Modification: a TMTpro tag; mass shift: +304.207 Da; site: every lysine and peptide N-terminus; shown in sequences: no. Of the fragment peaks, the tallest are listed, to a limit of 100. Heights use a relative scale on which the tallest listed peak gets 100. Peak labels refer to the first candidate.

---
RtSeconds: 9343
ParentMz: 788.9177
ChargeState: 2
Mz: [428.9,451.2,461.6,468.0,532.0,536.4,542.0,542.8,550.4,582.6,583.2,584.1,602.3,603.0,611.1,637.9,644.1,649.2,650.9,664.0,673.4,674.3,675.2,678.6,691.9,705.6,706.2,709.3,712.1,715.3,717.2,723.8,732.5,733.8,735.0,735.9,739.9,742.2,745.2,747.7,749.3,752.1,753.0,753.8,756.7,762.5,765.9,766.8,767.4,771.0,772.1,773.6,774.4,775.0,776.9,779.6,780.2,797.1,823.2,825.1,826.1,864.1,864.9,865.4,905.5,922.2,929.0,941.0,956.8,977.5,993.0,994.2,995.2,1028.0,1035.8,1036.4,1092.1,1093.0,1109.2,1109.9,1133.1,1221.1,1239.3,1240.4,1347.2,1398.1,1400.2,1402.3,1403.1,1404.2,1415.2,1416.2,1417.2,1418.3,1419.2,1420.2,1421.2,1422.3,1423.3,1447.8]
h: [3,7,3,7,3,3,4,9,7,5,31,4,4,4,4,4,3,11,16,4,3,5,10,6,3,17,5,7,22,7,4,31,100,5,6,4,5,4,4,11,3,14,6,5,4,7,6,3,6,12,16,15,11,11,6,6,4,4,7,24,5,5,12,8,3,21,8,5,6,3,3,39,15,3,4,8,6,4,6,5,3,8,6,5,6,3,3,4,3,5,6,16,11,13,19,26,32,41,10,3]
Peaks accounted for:
- 542.0: y4
- 583.2: b2
- 584.1: b2 M+1
- 712.1: b3
- 752.1: y6
- 753.0: y6 M+1
- 797.1: a4
- 825.1: b4
- 826.1: b4 M+1
- 865.4: y7
- 922.2: b5
- 994.2: y8
- 995.2: y8 M+1
- 1109.2: y9
- 1239.3: b8
- 1240.4: b8 M+1
Peptide call: YDELPLGFYR, 99%
Calculated mass: 1575.8258 Da | Matched intensity: 22% | Backbone bonds with an ion: 7 of 9 | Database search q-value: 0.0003 | Neutral mass: 1575.821 Da | Order taken from the database: G7-F8, Y9-R10

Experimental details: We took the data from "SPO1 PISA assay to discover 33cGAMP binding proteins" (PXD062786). In terms of species, the sample is from Bacillus phage SPO1. The sample: material: phage-infected cell lysate; extract: soluble protein after heat treatment (PISA); multiplexed conditions: buffer control, 3′3′-cGAMP 200 µM, 3′3′-cGG 200 µM; heat gradient 48–58 °C. The protease here was trypsin. Data were collected with CID fragmentation on Orbitrap Eclipse. Fragments were measured at unit resolution, so match them within 0.5 m/z.